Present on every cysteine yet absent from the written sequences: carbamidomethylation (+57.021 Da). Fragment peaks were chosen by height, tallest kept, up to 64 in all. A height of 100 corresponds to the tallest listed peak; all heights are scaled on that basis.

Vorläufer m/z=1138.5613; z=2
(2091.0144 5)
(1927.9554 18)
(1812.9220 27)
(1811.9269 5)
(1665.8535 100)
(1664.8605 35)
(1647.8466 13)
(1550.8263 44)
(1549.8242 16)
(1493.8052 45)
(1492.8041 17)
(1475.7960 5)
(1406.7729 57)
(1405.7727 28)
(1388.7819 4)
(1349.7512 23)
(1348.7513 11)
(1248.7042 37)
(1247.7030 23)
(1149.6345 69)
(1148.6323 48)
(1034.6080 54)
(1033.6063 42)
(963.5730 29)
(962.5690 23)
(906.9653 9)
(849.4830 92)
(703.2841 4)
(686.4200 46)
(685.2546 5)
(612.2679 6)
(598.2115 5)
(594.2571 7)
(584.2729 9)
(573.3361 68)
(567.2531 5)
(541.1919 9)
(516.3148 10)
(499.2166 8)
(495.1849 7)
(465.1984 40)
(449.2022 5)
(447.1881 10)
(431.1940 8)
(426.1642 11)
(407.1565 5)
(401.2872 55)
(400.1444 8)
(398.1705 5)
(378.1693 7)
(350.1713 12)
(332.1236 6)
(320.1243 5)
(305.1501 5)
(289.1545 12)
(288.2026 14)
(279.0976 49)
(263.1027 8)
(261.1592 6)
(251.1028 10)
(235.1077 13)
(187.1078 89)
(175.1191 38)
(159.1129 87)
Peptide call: SVYDFDGSGTVDAIYLGDLLR (prob. 0.99)
Error: +3.2 ppm
Explained intensity: 64%
Bond coverage: 19 of 20
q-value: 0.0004
From protein: Myosin light chain alkali (A0A9E7YV02)
Position in protein: 17-37
Observed mass: 2275.108 Da
Cleavage: one end was not made by the enzyme
Residues the ladder does not order: S1-V2
Ion assignments: 159.1129 is a2, 175.1191 is y1, 187.1078 is b2, 235.1077 is int(DF-CO), 251.1028 is int(YD-CO), 263.1027 is int(DF), 279.0976 is int(YD), 288.2026 is y2, 320.1243 is int(FDG), 350.1713 is b3, 378.1693 is int(VYD), 401.2872 is y3, 407.1565 is int(FDGS), 426.1642 is int(YDF), 447.1881 is b4-H2O, 449.2022 is int(YLGD), 465.1984 is b4, 516.3148 is y4, 541.1919 is int(YDFD), 573.3361 is y5, 584.2729 is a5, 594.2571 is b5-H2O, 612.2679 is b5, 686.4200 is y6, 849.4830 is y7, 962.5690 is y8, 1033.6063 is y9, 1034.6080 is y9 13C, 1148.6323 is y10, 1247.7030 is y11, 1348.7513 is y12, 1405.7727 is y13, 1492.8041 is y14, 1549.8242 is y15, 1664.8605 is y16, 1811.9269 is y17

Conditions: enzyme=trypsin. The instrument was Q Exactive HF.